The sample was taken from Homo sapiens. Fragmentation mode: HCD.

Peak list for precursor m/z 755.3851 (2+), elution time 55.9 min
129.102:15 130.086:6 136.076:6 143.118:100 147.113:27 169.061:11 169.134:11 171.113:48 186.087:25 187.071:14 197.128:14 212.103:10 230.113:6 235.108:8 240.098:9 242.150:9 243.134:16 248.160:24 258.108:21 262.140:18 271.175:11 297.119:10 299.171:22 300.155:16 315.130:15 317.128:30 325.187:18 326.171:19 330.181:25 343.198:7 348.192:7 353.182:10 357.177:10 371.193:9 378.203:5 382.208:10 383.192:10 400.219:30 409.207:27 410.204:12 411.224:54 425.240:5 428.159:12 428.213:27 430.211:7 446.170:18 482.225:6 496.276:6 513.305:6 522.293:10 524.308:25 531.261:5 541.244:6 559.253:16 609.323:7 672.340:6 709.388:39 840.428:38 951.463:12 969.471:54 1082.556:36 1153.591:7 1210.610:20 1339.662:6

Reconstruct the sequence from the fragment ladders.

Charge 2+ and m/z 755.3851 put the neutral mass of the precursor at 1508.756 Da.

y ladder as read from the C-terminus, with water plus a proton (19.018) as the base:
y1 147.113: +128.095 = K
y2 248.160: +101.047 = T
y3 411.224: +163.064 = Y
y4 524.308: +113.084 = L/I
y6 709.388: +185.080 = possibly A + N, or G + Q
y7 840.428: +131.040 = M
y8 969.471: +129.043 = E
y9 1082.556: +113.085 = L/I
y10 1153.591: +71.035 = A
y11 1210.610: +57.019 = G
y12 1339.662: +129.052 = E
Difference between MH+ and the last y ion: 170.10 = possibly A + V, or G + L/I

b-ion ladder, read starting at the N-terminus, from a single proton (1.007):
b2 171.113: +170.106 = possibly A + V, or G + L/I
b3 300.155: +129.042 = E
b4 357.177: +57.022 = G
b5 428.213: +71.036 = A

From these steps alone: [gap 170.106]EGALEM[gap 185.080]LYTK. Leu and Ile weigh the same, so both are written L.

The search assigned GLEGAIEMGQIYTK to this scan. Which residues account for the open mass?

170.106 Da is GL, whose residues add up to 170.106.
185.080 Da is GQ, whose residues add up to 185.080.
Total: 1508.754 Da calculated, 1508.756 Da from the precursor.

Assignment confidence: 99%
Marked peaks: 129.102 -> y1-H2O, 130.086 -> y1-NH3, 136.076 -> immonium Y, 143.118 -> a2, 147.113 -> y1, 169.061 -> int EG-H2O, 171.113 -> b2, 186.087 -> int GQ, 187.071 -> int EG, 240.098 -> int EGA-H2O, 242.150 -> int QI, 243.134 -> int LE, 248.160 -> y2, 258.108 -> int EGA, 299.171 -> int GQI, 300.155 -> b3, 317.128 -> int MGQ, 357.177 -> b4, 371.193 -> int LEGA, 378.203 -> int IYT, 400.219 -> a5, 410.204 -> b5-H2O, 411.224 -> y3, 428.213 -> b5, 430.211 -> int MGQI, 446.170 -> int EMGQ, 524.308 -> y4, 709.388 -> y6, 840.428 -> y7, 951.463 -> y8-H2O, 969.471 -> y8, 1082.556 -> y9, 1153.591 -> y10, 1210.610 -> y11, 1339.662 -> y12